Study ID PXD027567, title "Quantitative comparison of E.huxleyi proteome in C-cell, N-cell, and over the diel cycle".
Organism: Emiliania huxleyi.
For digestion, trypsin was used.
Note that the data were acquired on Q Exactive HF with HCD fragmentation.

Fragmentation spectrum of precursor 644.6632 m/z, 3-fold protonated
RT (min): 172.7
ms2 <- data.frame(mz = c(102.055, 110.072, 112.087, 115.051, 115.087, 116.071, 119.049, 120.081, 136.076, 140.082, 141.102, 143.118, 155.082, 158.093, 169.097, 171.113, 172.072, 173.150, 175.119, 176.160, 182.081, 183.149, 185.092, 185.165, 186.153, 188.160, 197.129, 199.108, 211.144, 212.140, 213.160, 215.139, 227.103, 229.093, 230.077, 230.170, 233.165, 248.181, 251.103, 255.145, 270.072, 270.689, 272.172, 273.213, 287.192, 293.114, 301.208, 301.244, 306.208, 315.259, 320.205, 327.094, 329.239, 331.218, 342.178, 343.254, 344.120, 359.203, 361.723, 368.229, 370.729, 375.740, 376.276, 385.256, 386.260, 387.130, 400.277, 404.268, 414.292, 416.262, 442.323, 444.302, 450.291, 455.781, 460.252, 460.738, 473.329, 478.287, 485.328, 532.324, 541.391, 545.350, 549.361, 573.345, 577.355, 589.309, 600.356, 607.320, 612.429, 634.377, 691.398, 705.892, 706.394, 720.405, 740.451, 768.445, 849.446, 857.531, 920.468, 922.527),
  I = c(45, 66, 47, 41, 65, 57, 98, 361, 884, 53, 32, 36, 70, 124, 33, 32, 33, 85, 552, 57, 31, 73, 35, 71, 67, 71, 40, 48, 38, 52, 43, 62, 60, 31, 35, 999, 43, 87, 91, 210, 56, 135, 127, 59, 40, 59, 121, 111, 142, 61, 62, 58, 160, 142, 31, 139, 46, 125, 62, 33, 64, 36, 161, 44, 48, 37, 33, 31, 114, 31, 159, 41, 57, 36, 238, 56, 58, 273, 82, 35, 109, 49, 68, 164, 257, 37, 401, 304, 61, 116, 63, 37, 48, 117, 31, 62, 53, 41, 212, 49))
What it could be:
1. [+229.1629]-TFVGGNDYEIFTSPR, near certain
Mods: a TMT 6/10/11-plex tag on the N-terminus | Calculated monoisotopic mass: 1930.9628 Da | Mass error: +2.6 ppm | Explained intensity: 54% | Cleavages seen: 13 of 14 | Measured neutral mass: 1930.968 Da
Marked peaks: [(102.055, "immonium E"), (112.087, "immonium R-NH3"), (115.051, "int GG"), (120.081, "immonium F"), (136.076, "immonium Y"), (158.093, "y1-NH3"), (172.072, "int GN"), (175.119, "y1"), (185.092, "int SP"), (229.093, "int GGN"), (230.077, "int ND"), (230.170, "cleaved tag"), (255.145, "y2-NH3"), (272.172, "y2"), (293.114, "int YE"), (331.218, "b1"), (342.178, "y3-NH3"), (344.120, "int GGND"), (359.203, "y3"), (450.291, "a2"), (460.252, "y4"), (478.287, "b2"), (549.361, "a3"), (577.355, "b3"), (589.309, "y5-H2O"), (607.320, "y5"), (634.377, "b4"), (691.398, "b5"), (720.405, "y6"), (849.446, "y7"), (920.468, "b7")]